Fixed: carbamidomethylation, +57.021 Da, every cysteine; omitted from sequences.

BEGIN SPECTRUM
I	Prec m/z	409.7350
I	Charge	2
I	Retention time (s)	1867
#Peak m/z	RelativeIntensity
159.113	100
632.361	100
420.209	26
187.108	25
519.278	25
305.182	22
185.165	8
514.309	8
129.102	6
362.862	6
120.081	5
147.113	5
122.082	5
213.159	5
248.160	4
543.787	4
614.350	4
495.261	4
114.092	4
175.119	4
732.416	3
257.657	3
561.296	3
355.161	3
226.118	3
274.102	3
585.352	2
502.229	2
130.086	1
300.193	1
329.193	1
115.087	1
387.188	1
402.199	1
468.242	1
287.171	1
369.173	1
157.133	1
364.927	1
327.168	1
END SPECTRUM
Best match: SVLVN(deam)GTK, probability 99%
Modified residues: deamidation on N5 | Formula: C35H63N9O13 | Calculated monoisotopic mass: 817.4545 Da | Protein match: Tumor necrosis factor receptor superfamily member 9 (TNFRSF9, Q07011) | Position in protein: 145-152 | Taxon: Homo sapiens | Neutral mass: 817.455 Da
Annotated peaks:
ion	m/z
y1-H2O	129.102
y1-NH3	130.086
y1	147.113
a2	159.113
int VL-CO	185.165
b2	187.108
int VL	213.159
y2	248.160
int N(deam)GT	274.102
y3-H2O	287.171
b3	300.193
y3	305.182
y4-H2O	402.199
y4	420.209
y5	519.278
y6-H2O	614.350
y6	632.361

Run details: Biological source: Homo sapiens. Peptides were produced with trypsin as the protease. How were the ions fragmented? By HCD.